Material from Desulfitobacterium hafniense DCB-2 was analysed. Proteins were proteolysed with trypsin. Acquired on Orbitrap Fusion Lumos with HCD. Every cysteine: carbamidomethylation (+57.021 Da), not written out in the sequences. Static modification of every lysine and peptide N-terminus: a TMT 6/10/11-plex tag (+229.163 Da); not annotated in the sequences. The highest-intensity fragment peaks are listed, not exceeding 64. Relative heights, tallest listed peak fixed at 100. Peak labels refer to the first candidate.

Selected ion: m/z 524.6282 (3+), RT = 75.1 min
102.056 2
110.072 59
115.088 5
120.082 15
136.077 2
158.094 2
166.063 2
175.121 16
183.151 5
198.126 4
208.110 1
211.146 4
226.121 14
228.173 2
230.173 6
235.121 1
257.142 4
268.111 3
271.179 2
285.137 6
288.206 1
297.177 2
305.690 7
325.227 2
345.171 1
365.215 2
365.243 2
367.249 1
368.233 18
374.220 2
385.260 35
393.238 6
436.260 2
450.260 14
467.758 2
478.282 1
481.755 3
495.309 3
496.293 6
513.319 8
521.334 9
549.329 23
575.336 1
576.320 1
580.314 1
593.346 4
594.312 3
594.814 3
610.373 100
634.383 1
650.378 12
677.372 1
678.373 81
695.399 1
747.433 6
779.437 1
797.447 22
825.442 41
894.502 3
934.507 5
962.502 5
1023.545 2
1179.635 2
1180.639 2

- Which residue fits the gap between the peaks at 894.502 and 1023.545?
  Observed 129.043, residue mass 129.043, matched to glutamate (E).

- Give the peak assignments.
  y1 +R 175.121
y2 +I 288.206
y3 +P 385.260
y4 +Q 513.319
y5 +P 610.373
y5++ 305.690
y6 +H 747.433
y6++ 374.220
y7 +F 894.502
y8 +E 1023.545
y10 +GV 1179.635
b1 +Y 393.238
b2 +G 450.260
b3 +V 549.329
b4 +E 678.373
b5 +F 825.442
b6 +H 962.502
b6++ 481.755
b8++ +PQ 594.312
y1-NH3 158.094
y2-NH3 271.179
y3-H2O 367.249
y3-NH3 368.233
y4-H2O 495.309
y4-NH3 496.293
y5-NH3 593.346
y5-NH3++ 297.177
a1 365.243
a3 521.334
a4 650.378
a5 797.447
a6 934.507
internal PI-CO 183.151
internal PQ-CO 198.126
internal PI 211.146
internal PQ 226.121
internal HP 235.121
internal FH-CO 257.142
internal FH 285.137
internal PQPI 436.260
imm E 102.056
imm H 110.072
imm F 120.082
imm Y 136.077
intact tag 230.173
b8++ M+1 594.814
y10 M+1 1180.639

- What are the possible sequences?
    YGVEFHPQPIR: near certain

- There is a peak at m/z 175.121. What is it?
  m/z 175.121 is y1: the last residue (R), charge 1+.

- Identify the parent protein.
  Peptide chain release factor 3 (prfC, B8G1M0), residues 518 to 528.

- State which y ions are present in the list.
  y1, y2, y3, y4, y5, y6, y7, y8 and y10.

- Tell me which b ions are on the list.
  b1, b2, b3, b4, b5, b6 and b8.